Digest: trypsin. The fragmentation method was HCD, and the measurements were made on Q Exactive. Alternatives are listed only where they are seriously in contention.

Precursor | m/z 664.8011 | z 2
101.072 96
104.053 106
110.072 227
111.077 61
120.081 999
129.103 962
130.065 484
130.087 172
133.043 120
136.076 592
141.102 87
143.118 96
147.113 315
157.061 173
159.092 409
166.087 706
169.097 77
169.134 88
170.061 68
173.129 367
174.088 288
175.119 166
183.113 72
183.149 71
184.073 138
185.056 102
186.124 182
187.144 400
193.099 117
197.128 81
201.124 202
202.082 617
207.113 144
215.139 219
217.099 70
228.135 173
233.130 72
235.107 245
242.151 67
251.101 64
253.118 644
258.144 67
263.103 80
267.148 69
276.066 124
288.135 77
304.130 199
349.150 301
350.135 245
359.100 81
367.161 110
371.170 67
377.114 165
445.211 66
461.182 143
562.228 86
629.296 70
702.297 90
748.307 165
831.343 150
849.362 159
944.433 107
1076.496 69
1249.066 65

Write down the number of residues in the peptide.
Peptide length = 11 residues.

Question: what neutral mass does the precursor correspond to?
Mass (neutral) 1327.588 Da, computed as (m/z − 1.00728) × 2.

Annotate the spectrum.
ion	m/z
y1 +F	166.087
y2 +S	253.118
y3 +N	367.161
b2 +GK	186.124
b4 +C[Carbamidomethyl]D	461.182
b5 +T	562.228
b6 +W	748.307
b7 +T	849.362
b9 +IN	1076.496
y2-18	235.107
y3-18	349.150
y3-17	350.135
b2-17	169.097
b7-18	831.343
b8-18	944.433
int. C[Carbamidomethyl]DT-18	359.100
int. C[Carbamidomethyl]DT	377.114
Imm-F	120.081
Imm-C(cam)	133.043
Imm-W	159.092

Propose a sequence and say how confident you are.
GKC[Carbamidomethyl]DTWTINSF (prob. 99%)